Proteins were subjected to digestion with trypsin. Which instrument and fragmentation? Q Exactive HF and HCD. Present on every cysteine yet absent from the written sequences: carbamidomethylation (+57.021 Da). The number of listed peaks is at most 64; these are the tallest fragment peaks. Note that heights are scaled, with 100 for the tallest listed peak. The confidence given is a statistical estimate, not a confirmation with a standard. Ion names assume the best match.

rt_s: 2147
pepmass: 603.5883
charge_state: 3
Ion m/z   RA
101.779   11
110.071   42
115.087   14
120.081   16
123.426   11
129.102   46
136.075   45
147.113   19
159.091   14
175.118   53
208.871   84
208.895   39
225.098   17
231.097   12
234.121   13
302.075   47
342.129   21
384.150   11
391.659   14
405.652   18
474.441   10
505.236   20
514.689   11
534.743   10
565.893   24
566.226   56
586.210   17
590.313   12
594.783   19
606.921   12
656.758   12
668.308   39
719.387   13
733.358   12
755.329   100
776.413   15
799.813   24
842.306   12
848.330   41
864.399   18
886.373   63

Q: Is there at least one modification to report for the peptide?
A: No modifications to list.

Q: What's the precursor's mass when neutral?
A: Applying (m/z − 1.00728) × 3 yields 1807.743 Da.

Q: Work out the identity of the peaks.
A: 175.118 (y1); 505.236 (y4); 668.308 (y5); 755.329 (y6); 886.373 (y7); 656.758 (y11++); 799.813 (y14++); 848.330 (y15++); 565.893 (y15+++); 225.098 (int(SH)); 384.150 (int(PGND)); 586.210 (int(PGNDSD)); 110.071 (imm. H); 136.075 (imm. Y)

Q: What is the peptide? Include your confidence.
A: LPGNDSDSHMSYSQDR [very high]